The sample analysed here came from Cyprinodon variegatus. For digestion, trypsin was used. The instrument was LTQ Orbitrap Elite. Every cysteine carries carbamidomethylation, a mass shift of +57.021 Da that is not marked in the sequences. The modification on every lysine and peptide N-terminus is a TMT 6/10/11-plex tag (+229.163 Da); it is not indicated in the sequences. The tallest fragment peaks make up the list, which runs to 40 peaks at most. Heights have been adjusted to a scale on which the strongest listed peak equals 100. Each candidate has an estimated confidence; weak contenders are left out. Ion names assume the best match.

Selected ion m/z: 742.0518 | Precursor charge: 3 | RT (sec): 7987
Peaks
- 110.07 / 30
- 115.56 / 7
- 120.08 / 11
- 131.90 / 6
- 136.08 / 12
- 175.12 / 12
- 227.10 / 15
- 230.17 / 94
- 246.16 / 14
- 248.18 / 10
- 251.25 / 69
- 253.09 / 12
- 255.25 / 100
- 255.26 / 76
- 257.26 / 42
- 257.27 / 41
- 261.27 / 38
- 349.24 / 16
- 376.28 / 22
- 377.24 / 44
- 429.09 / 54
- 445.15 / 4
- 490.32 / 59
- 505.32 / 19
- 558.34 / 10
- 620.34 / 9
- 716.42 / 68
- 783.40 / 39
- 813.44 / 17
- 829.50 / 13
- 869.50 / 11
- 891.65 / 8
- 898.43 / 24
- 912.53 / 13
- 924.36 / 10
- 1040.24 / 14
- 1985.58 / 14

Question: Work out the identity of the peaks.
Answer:
376.28	y1
505.32	y2
620.34	y3
783.40	y4
898.43	y5
377.24	b1
490.32	b2
716.42	b4
829.50	b5
912.53	b6-H2O
349.24	a1
110.07	imm H
120.08	imm F
136.08	imm Y
230.17	intact tag

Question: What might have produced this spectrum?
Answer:
1) FLPEITMGAHDYDEK 99%

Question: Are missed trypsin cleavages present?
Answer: No.

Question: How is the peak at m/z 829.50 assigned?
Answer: The identity of the m/z 829.50 peak is b5: the first 5 residues (FLPEI), charge 1+.